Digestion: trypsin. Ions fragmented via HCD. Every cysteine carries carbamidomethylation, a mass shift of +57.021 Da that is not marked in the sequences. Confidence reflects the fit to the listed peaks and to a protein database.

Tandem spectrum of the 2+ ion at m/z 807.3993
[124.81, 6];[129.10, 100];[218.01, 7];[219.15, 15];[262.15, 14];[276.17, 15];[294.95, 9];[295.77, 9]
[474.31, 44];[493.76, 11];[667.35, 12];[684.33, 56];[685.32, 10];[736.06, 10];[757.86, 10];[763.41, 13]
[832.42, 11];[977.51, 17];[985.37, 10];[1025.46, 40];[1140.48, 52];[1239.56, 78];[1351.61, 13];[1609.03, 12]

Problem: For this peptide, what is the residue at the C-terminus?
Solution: It is arginine (R).

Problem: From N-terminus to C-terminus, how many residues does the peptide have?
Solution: The peptide is 13 residues long.

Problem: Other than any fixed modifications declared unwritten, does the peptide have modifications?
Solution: None.

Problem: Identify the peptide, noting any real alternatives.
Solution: VFKVDNEDIYESR, probability 0.99

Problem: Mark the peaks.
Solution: y2 262.15, y5 667.35, y8 1025.46, y9 1140.48, y10 1239.56, y11^2 684.33, y12^2 757.86, b4 474.31, b7 832.42, a2 219.15, int. FK 276.17